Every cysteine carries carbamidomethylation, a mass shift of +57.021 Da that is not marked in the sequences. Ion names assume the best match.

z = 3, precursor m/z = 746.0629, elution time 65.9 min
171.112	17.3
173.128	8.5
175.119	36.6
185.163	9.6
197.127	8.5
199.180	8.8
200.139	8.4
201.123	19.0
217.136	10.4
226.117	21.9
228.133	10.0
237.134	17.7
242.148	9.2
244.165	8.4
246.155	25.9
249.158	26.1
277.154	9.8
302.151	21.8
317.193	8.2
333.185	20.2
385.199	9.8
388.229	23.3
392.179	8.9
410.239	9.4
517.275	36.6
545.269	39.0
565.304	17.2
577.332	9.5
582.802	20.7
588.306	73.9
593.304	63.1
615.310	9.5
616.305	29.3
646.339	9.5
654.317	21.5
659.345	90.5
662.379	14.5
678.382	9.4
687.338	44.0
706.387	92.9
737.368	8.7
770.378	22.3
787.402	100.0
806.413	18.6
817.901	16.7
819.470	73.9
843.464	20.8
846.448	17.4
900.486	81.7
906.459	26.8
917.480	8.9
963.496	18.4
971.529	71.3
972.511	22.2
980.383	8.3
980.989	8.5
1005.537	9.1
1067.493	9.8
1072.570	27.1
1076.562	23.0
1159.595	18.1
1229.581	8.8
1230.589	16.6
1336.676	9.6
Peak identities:
171.112,IG internal
175.119,y1
200.139,NI-CO internal
228.133,NI internal
237.134,b2
242.148,LQ internal
246.155,y2
317.193,y3
385.199,y8-H2O(2+)
388.229,y4
410.239,b7(2+)
517.275,y5
565.304,a5
582.802,b11(2+)
588.306,y6
593.304,b5
659.345,y7
706.387,b6
770.378,y8-NH3
787.402,y8
819.470,b7
900.486,y9
971.529,y10
1072.570,y11
1159.595,y12
1336.676,b13
Suggested sequence: HVENIIIGSNSTALQAAEAAAR (very high)
Elemental formula: C94H158N30O33; Monoisotopic mass: 2235.1608 Da; Measured neutral mass: 2235.167 Da; Residues whose order the peaks leave open: H1-V2, E3-I5, G8-N10

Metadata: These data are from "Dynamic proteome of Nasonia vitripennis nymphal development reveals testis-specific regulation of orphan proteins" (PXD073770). organism=Nasonia vitripennis. Proteins were proteolysed with trypsin. Which instrument? Q Exactive HF.